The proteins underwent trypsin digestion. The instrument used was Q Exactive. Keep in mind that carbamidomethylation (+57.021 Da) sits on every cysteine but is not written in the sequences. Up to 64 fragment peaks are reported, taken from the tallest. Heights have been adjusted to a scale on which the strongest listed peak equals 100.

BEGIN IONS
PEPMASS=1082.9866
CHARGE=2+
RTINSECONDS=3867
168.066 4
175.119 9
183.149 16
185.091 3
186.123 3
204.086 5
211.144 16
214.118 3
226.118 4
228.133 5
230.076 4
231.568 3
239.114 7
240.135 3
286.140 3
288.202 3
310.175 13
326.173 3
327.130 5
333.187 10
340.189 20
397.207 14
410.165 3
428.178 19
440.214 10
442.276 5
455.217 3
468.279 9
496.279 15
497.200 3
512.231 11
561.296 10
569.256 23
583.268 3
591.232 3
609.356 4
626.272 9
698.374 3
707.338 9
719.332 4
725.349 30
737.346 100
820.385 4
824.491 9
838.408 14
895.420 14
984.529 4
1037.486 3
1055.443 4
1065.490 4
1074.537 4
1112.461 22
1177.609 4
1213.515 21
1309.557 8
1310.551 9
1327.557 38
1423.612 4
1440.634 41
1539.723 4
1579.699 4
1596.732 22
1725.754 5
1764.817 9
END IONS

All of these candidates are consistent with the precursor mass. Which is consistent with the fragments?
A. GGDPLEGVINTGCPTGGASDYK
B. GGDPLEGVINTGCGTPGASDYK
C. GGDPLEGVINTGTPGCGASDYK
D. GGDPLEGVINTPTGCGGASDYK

Candidate B, GGDPLEGVINTGCGTPGASDYK. Looking at matched b and y ions, we get 18 for A, 20 for B, 17 for C and 16 for D.

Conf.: 90%
Fragment assignments: 310.175 [y2+]; 512.231 [y4+]; 583.268 [y5+]; 737.346 [y7+]; 838.408 [y8+]; 895.420 [y9+]; 1055.443 [y10+]; 1112.461 [y11+]; 1213.515 [y12+]; 1327.557 [y13+]; 1440.634 [y14+]; 1539.723 [y15+]; 1596.732 [y16+]; 1725.754 [y17+]; 230.076 [b3+]; 327.130 [b4+]; 440.214 [b5+]; 569.256 [b6+]; 626.272 [b7+]; 725.349 [b8+]; 719.332 [y7-H2O+]; 820.385 [y8-H2O+]; 1309.557 [y13-H2O+]; 1423.612 [y14-NH3+]; 1579.699 [y16-NH3+]; 707.338 [b8-H2O+]; 1310.551 [b14-NH3+]; 183.149 [internal-PL-CO]; 211.144 [internal-PL]; 226.118 [internal-PGA]; 228.133 [internal-IN]; 286.140 [internal-EGV]; 326.173 [internal-DPL]; 340.189 [internal-PLE]; 397.207 [internal-PLEG]; 428.178 [internal-PGASD]; 455.217 [internal-DPLE]; 496.279 [internal-PLEGV]; 609.356 [internal-PLEGVI]